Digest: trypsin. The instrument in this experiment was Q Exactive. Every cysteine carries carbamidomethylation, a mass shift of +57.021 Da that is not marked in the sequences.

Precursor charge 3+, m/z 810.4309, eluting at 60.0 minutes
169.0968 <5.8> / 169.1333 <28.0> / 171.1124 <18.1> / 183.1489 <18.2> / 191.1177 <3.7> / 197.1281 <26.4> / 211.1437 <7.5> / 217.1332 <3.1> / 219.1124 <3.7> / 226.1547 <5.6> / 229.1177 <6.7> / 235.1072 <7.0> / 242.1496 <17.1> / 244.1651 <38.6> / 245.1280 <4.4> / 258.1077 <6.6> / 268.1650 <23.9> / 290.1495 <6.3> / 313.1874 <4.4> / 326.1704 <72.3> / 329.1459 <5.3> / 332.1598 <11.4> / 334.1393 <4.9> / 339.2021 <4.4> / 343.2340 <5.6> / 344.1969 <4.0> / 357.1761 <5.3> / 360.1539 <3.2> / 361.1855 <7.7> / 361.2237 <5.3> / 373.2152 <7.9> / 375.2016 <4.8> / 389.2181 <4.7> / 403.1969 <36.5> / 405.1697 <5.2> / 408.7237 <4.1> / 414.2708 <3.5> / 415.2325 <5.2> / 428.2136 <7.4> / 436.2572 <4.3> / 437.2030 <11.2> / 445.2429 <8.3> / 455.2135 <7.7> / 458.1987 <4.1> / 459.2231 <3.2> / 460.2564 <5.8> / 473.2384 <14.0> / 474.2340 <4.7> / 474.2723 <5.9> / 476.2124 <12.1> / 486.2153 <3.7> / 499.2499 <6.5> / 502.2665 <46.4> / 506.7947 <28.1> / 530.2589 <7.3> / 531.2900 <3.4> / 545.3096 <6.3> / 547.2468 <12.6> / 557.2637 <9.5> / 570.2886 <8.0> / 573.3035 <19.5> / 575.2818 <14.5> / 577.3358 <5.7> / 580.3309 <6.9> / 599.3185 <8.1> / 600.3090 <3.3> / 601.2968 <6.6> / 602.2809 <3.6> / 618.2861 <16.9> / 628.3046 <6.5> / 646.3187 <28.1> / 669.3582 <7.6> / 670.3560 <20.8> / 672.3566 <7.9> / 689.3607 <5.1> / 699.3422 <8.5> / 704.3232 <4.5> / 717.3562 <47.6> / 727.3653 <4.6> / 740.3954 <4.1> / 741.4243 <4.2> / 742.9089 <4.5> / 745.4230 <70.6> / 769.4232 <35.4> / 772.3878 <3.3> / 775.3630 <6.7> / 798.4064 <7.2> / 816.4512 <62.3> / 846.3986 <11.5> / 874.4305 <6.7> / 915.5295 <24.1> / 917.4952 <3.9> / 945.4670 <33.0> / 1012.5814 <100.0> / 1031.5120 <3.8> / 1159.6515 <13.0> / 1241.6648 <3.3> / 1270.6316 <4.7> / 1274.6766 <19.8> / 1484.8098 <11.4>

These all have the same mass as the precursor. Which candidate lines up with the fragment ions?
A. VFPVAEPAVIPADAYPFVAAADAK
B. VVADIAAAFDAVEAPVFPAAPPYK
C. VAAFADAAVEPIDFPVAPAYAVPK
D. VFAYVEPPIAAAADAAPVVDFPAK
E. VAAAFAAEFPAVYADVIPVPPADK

C, namely VAAFADAAVEPIDFPVAPAYAVPK.

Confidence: 99%
Ion assignments:
- 244.1651: y2
- 343.2340: y3
- 414.2708: y4
- 577.3358: y5
- 745.4230: y7
- 373.2152: y7^2
- 915.5295: y9
- 1012.5814: y10
- 506.7947: y10^2
- 1159.6515: y11
- 580.3309: y11^2
- 1274.6766: y12
- 1484.8098: y14
- 742.9089: y14^2
- 171.1124: b2
- 242.1496: b3
- 389.2181: b4
- 460.2564: b5
- 575.2818: b6
- 646.3187: b7
- 717.3562: b8
- 945.4670: b10
- 1270.6316: b13
- 226.1547: y2-H2O
- 628.3046: b7-H2O
- 699.3422: b8-H2O
- 798.4064: b9-H2O
- 361.2237: a4
- 689.3607: a8
- 169.0968: AP internal
- 169.1333: PV-CO internal
- 183.1489: PI-CO internal
- 191.1177: AF-CO internal
- 197.1281: PV internal
- 211.1437: PI internal
- 217.1332: FP-CO internal
- 219.1124: AF internal
- 229.1177: VE internal
- 235.1072: AY internal
- 245.1280: FP internal
- 258.1077: ADA internal
- 268.1650: PVA internal
- 290.1495: AAF internal
- 326.1704: VEP internal
- 329.1459: ADAA internal
- 332.1598: PAY internal
- 334.1393: FAD internal
- 339.2021: VAPA internal
- 344.1969: FPV internal
- 357.1761: DAAV internal
- 360.1539: DFP internal
- 361.1855: AAFA internal
- 403.1969: APAY internal
- 415.2325: FPVA internal
- 436.2572: PVAPA internal
- 455.2135: EPID internal
- 459.2231: DFPV internal
- 473.2384: PIDF internal
- 502.2665: PAYAV internal
- 570.2886: PIDFP internal
- 599.3185: PVAPAY internal
- 669.3582: PIDFPV internal